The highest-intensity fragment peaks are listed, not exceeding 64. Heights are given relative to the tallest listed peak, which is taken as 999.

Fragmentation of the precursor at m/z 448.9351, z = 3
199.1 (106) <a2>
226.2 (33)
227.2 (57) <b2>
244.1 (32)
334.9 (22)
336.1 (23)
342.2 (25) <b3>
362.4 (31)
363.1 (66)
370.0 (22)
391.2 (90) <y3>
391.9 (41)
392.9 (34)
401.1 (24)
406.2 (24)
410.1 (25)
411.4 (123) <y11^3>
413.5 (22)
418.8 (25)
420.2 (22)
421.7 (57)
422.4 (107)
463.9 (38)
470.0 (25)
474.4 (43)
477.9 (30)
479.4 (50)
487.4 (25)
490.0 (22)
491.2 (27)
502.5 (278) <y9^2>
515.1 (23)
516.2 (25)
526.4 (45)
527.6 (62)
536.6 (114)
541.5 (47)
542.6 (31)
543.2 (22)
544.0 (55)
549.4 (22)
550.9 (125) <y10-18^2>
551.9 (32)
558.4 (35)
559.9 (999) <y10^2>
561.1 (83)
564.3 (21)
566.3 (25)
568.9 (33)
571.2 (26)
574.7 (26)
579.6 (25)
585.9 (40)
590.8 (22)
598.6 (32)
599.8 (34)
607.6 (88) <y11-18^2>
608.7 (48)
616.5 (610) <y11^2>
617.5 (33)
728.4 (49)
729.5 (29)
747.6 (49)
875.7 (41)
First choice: ILDKKGEAVPFK
Conf.: almost certain, 98%
Modifications: none
Calculated mass: 1343.7813 Da
Precursor error: +1.6 ppm
Matched intensity: 56%
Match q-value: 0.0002
Order not fixed by the main ion series: K4-V9, P10-K12

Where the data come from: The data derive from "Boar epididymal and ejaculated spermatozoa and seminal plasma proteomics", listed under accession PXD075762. The sample was taken from Sus scrofa domesticus. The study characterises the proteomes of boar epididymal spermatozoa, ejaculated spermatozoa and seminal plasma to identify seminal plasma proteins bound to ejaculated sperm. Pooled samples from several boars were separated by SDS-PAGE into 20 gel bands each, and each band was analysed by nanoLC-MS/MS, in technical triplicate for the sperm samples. Sample conditions: strain: Pietrain; material: ejaculated spermatozoa; health: mature fertile; fraction: gel band 3; extract: SDS extraction, SDS-PAGE in-gel tryptic digest. The peptides result from digestion with trypsin. Mass spectrometer LTQ Orbitrap Velos, fragmentation CID. Low-resolution MS/MS; allow 0.5 m/z on fragment masses.